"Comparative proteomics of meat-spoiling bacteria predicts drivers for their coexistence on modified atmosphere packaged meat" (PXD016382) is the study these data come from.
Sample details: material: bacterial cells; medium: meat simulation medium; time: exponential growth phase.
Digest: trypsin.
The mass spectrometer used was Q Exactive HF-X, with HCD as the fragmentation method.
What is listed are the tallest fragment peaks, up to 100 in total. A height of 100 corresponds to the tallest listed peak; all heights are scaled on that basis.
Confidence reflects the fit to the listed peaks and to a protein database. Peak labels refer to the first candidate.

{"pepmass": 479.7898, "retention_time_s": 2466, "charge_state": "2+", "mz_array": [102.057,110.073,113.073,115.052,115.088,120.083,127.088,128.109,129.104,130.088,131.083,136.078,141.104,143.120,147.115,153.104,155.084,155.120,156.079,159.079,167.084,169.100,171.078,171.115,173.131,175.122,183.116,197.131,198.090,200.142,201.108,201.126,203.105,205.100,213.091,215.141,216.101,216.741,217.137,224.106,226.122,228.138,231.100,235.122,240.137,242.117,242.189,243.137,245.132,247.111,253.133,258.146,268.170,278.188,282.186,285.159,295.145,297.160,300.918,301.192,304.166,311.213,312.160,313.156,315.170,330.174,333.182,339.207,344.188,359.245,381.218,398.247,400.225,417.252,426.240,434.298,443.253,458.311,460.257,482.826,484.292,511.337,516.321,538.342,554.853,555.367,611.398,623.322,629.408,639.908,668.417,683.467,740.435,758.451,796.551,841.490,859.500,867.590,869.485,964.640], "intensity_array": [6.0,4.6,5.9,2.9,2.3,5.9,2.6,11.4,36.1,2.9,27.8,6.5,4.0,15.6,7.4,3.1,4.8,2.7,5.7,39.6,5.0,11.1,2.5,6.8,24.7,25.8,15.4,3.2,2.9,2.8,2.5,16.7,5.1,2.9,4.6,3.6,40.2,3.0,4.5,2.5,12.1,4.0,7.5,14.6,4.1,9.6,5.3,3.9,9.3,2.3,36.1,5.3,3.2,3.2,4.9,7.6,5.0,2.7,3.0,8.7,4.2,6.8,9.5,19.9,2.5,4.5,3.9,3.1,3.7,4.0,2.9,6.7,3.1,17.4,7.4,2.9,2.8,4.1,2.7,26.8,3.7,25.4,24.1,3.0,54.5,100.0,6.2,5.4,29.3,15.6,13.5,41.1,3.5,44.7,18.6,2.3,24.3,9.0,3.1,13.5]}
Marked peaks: 758.451 -> y6 | 629.408 -> y5 | 175.122 -> y1 | 173.131 -> a2 | 859.500 -> y7 | 516.321 -> y4 | 417.252 -> y3 | 201.126 -> b2 | 183.116 -> b2-H2O | 312.160 -> b3-H2O | 611.398 -> y5-H2O | 102.057 -> imm. E | 330.174 -> b3 | 304.166 -> y2 | 344.188 -> internal-TEL | 740.435 -> y6-H2O | 400.225 -> y3-NH3 | 443.253 -> b4 | 841.490 -> y7-H2O
Putative peptide: VTELVLER
Conf.: firm, 99%
PTMs: none | Molecular formula: C42H75N11O14 | Theoretical neutral mass: 957.5495 Da | Precursor mass error: +16.2 ppm | Matched intensity: 24% | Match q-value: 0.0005 | Order taken from the database: none
Looks chimeric with: TGGLSGPAIKPVAIR (3+), giving 159.079 -> b2 | 216.101 -> b3 | 359.245 -> y3 | 555.367 -> y5 | 683.467 -> y6 | 796.551 -> y7 | 867.590 -> y8 | 964.640 -> y9